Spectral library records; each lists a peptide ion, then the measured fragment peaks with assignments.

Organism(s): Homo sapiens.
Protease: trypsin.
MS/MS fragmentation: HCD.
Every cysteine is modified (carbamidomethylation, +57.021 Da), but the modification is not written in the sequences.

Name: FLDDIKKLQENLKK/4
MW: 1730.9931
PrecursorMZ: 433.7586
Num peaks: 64
120.082 100 immonium F
129.103 58 y1-H2O
130.087 15 y1-NH3
147.114 13 y1
148.113 5
164.108 7
170.118 2
175.120 8
175.145 8
183.114 7
183.150 5
185.057 4
201.125 9 internal-LD-CO
202.108 8
208.954 9
210.951 10
211.145 6
229.120 8 internal-LD
233.166 36 a2
242.188 4 internal-IK
257.197 5 y2-H2O
261.161 7 b2
275.209 6 y2
288.229 7
312.180 11
322.917 3
344.147 11 internal-LDD
376.187 4 b3
401.314 4
408.602 4
408.929 4
414.271 9
414.604 13 y10+++
427.323 3
485.289 6
485.617 5
490.300 4
491.220 3 b4
491.290 14 y12+++
491.808 5 y8-H2O++
494.757 6
500.813 11 y8++
502.338 4 y4
516.342 5
524.948 4
526.395 5
528.985 8 y13+++
556.349 6 y9-NH3++
564.862 20 y9++
585.335 2
621.403 5 y10++
630.386 4
631.382 6 y5
672.382 4
676.414 5
678.918 8 y11++
688.395 2
728.921 4
736.431 11 y12++
759.444 2 y6
837.494 4
854.511 6 y7-H2O
872.532 8 y7
1000.618 5 y8
Est. probability: 99%